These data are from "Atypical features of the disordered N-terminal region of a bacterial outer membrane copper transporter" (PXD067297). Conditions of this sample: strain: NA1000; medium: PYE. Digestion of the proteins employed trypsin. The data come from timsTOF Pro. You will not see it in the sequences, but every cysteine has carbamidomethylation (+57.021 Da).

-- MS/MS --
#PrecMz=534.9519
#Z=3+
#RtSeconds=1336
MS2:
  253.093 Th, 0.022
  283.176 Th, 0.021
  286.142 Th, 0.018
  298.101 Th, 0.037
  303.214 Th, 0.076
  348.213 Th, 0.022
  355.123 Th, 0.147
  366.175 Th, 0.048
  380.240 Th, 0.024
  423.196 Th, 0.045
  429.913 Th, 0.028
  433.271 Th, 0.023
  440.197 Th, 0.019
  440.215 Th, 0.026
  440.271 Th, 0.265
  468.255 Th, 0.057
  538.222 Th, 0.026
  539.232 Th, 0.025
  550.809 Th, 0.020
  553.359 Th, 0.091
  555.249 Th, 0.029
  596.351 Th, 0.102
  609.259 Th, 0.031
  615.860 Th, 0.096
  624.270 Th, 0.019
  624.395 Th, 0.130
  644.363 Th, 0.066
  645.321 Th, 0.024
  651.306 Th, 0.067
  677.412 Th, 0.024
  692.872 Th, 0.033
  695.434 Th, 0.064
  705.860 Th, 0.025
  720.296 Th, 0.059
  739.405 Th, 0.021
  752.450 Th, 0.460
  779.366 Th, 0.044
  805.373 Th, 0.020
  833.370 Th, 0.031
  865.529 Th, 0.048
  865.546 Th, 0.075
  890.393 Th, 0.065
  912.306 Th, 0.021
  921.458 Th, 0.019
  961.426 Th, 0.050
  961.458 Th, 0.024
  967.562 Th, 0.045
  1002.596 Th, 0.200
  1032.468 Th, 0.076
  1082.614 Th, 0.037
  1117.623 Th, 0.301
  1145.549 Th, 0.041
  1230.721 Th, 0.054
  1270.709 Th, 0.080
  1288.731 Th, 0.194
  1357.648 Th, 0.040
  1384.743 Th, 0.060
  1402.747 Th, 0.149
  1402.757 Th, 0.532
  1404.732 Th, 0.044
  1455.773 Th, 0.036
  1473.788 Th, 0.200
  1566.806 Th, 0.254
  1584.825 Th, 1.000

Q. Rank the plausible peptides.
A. EADGLDHLGAAIHKR, near certain

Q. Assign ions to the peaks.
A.
- 253.093: int DH
- 286.142: int DGL
- 298.101: b3-H2O
- 303.214: y2
- 348.213: y6++
- 355.123: b4-H2O
- 366.175: int LDH
- 423.196: int GLDH
- 429.913: y12+++
- 433.271: y8++
- 440.271: y3
- 468.255: y13+++
- 550.809: y10-NH3++
- 553.359: y4
- 615.860: y11++
- 624.395: y5
- 644.363: y12++
- 692.872: y13-H2O++
- 695.434: y6
- 705.860: b14-H2O++
- 720.296: b7-H2O
- 752.450: y7
- 833.370: b8-H2O
- 865.529: y8
- 890.393: b9-H2O
- 961.426: b10-H2O
- 1002.596: y9
- 1032.468: b11-H2O
- 1117.623: y10
- 1145.549: b12-H2O
- 1230.721: y11
- 1270.709: y12-NH3
- 1384.743: y13-H2O
- 1402.757: y13
- 1455.773: y14-H2O
- 1473.788: y14